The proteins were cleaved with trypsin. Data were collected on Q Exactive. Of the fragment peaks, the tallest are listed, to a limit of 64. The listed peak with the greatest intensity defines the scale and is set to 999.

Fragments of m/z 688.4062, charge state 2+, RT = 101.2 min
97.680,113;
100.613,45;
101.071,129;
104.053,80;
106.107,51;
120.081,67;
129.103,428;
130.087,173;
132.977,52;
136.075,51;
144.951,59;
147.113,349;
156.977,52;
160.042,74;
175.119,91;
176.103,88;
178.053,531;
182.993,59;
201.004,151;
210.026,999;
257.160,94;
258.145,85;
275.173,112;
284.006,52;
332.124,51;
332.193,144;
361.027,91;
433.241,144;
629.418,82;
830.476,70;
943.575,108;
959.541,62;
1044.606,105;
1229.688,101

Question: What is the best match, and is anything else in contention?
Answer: LFRLVNSLTGQK
Assignment confidence: 99%

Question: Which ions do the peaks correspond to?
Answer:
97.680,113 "?";
100.613,45 "?";
101.071,129 "immonium Q";
104.053,80 "?";
106.107,51 "?";
120.081,67 "immonium F";
129.103,428 "y1-18";
130.087,173 "y1-17";
132.977,52 "?";
136.075,51 "?";
144.951,59 "?";
147.113,349 "y1";
156.977,52 "?";
160.042,74 "?";
175.119,91 "?";
176.103,88 "?";
178.053,531 "?";
182.993,59 "?";
201.004,151 "?";
210.026,999 "?";
257.160,94 "y2-18";
258.145,85 "y2-17";
275.173,112 "y2";
284.006,52 "?";
332.124,51 "?";
332.193,144 "y3";
361.027,91 "?";
433.241,144 "y4";
629.418,82 "b5";
830.476,70 "b7";
943.575,108 "b8";
959.541,62 "y9";
1044.606,105 "b9";
1229.688,101 "b11"

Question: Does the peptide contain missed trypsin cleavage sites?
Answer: 1, located after R3.

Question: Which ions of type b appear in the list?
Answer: b5, b7, b8, b9 and b11.

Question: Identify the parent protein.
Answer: Ribosomal protein S9 (LtaPh_2314400, A0A640KID9, Leishmania tarentolae), residues 15 to 26.

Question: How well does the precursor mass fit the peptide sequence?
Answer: The error is -0.4 ppm relative to the theoretical m/z of 688.4064.